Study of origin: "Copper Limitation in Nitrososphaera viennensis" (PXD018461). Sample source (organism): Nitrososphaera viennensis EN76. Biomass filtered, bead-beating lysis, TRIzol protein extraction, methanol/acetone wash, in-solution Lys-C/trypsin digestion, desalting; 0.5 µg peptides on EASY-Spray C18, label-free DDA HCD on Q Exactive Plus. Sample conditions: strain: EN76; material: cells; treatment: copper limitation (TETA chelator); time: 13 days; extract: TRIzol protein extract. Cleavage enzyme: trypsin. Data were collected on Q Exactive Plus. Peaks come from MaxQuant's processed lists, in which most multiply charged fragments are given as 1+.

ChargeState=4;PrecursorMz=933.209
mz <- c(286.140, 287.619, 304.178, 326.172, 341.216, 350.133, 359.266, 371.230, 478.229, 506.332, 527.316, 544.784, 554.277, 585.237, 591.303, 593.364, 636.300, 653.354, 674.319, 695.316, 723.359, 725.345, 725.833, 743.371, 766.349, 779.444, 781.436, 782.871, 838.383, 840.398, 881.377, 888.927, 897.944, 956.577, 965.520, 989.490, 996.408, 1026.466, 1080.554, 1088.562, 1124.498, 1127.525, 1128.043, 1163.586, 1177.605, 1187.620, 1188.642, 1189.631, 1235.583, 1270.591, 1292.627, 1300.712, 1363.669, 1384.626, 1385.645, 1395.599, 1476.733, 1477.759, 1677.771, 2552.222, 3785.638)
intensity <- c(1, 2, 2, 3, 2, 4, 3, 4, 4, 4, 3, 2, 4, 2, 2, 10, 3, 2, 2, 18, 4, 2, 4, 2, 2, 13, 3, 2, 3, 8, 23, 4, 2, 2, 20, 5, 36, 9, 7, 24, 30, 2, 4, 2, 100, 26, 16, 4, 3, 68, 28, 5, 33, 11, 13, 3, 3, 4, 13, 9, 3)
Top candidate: FRFEDADDKPVEIDVKDYAIADPDWWSFLVK (99%)
Cleavages seen: 20 of 30 | Protein match: Uncharacterized protein (NVIE_017240, A0A060HKI6) | Location: 93-123 | Measured neutral mass: 3728.807 Da | Order not shown by the fragments: F1-R2, F3-D5, P10-E12, K16-A19, L29-K31
Annotation:
304.178 → b2
326.172 → PVE internal
350.133 → DYA internal
359.266 → y3
478.229 → KDYA internal
506.332 → y4
554.277 → PVEID internal
593.364 → y5
695.316 → b5
723.359 → y18+++
725.345 → b12++
766.349 → b6
779.444 → y6
881.377 → b7
888.927 → b15++
965.520 → y7
996.408 → b8
1080.554 → y8
1124.498 → b9
1127.525 → b19++
1177.605 → y9
1292.627 → y10
1363.669 → y11
1476.733 → y12
1677.771 → b14